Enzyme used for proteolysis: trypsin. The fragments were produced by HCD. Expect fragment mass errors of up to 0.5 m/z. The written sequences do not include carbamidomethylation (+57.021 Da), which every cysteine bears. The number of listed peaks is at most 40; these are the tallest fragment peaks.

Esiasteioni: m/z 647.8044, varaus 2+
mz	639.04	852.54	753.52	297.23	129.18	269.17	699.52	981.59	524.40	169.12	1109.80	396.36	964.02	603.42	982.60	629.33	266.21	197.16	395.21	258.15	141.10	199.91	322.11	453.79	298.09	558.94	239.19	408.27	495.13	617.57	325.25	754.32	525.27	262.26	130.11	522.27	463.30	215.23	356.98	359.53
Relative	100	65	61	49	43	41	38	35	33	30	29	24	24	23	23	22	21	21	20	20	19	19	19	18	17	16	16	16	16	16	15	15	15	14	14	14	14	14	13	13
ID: QGGAEVNDFTTR
Match confidence: almost certain, 99%
Competing matches: n/a
PTMs: none; Matched intensity: 41%; Bond coverage: 4 of 11; From protein: Uncharacterized protein DR_A0282 (DR_A0282, Q9RYM9); Organism: Deinococcus radiodurans
Assigned peaks:
524.40  y4+
753.52  y6+
852.54  y7+
981.59  y8+
169.12  b2-NH3+
297.23  b4-NH3+
215.23  a3+
639.04  precursor-H2O++
525.27  y4+ M+1
982.60  y8+ M+1